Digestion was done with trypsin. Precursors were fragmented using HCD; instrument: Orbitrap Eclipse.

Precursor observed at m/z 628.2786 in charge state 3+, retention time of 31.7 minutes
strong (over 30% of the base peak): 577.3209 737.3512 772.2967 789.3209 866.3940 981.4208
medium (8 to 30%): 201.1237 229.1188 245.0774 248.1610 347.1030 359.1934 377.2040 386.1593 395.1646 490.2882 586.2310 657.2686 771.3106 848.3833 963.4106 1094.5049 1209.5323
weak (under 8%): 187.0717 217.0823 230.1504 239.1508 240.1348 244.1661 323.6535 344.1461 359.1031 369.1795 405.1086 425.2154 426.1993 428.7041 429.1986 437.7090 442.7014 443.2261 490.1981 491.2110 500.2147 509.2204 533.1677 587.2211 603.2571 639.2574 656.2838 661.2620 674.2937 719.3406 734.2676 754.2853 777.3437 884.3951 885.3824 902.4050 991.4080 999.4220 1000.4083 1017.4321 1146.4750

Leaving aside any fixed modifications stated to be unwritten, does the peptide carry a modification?
Yes, it has carbamidomethylation on C5 and carbamidomethylation on C11.

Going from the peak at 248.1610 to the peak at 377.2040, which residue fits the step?
The distance between the peaks is 129.0430, which fits the residue mass of glutamate (E), 129.0426.

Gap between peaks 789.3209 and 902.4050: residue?
A difference of 113.0841 is observed; it matches leucine or isoleucine (L/I), residue mass 113.0841.

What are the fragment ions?
int GE: 187.0717
int SL: 201.1237
int DE-CO: 217.0823
int DI: 229.1188
y2-H2O: 230.1504
b2-H2O: 239.1508
b2-NH3: 240.1348
int DE: 245.0774
y2: 248.1610
int DID: 344.1461
int GEC[Carbamidomethyl]: 347.1030
y3-H2O: 359.1934
y6 2+: 369.1795
y3: 377.2040
b7-H2O 2+: 386.1593
b7 2+: 395.1646
int DEC[Carbamidomethyl]: 405.1086
b4-H2O: 425.2154
b4-NH3: 426.1993
b8-H2O 2+: 442.7014
b4: 443.2261
int EC[Carbamidomethyl]SL: 490.1981
y4: 490.2882
y8 2+: 491.2110
b9-H2O 2+: 500.2147
b9 2+: 509.2204
y5: 577.3209
b5-NH3: 586.2310
b5: 603.2571
b6-H2O: 656.2838
b6-NH3: 657.2686
b6: 674.2937
y6-H2O: 719.3406
y6: 737.3512
b7-H2O: 771.3106
b7-NH3: 772.2967
b7: 789.3209
y7-H2O: 848.3833
y7: 866.3940
b8-H2O: 884.3951
b8-NH3: 885.3824
b8: 902.4050
y8-H2O: 963.4106
y8: 981.4208
b9-H2O: 999.4220
b9-NH3: 1000.4083
b9: 1017.4321
y9: 1094.5049
b10: 1146.4750
y10: 1209.5323

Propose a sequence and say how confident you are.
QKGEC[Carbamidomethyl]ADIDEC[Carbamidomethyl]SLETK - 99%